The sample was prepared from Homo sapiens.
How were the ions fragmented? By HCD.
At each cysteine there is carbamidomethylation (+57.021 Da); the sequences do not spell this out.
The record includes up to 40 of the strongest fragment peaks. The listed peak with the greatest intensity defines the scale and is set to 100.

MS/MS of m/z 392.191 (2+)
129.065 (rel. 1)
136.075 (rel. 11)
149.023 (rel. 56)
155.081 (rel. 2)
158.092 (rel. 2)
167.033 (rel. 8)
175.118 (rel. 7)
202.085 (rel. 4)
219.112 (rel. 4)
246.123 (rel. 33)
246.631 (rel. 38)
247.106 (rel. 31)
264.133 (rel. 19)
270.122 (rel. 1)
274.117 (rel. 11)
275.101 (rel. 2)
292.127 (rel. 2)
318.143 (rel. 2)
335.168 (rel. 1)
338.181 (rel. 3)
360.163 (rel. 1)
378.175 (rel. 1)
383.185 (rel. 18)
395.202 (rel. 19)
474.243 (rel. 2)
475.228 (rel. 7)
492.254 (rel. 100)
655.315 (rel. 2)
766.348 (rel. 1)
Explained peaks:
| m/z | ion |
|---|---|
| 492.254 | y4 |
| 246.631 | y4²⁺ |
| 264.133 | a2 |
| 395.202 | y3 |
| 383.185 | precursor-H2O²⁺ |
| 274.117 | b2-H2O |
| 136.075 | imm(Y) |
| 475.228 | y4-NH3 |
| 175.118 | y1 |
| 338.181 | y2 |
| 655.315 | y5 |
| 292.127 | b2 |
| 155.081 | internal PG |
| 158.092 | y1-NH3 |
| 474.243 | y4-H2O |
| 275.101 | b2-NH3 |
| 318.143 | internal YPG |
| 378.175 | y3-NH3 |
What it could be:
* QYPGYR 99%
Molecular formula: C36H50N10O10; Calculated monoisotopic mass: 782.3711 Da; Matched intensity: 64%; Cleavages seen: 5 of 5; Neutral mass: 782.367 Da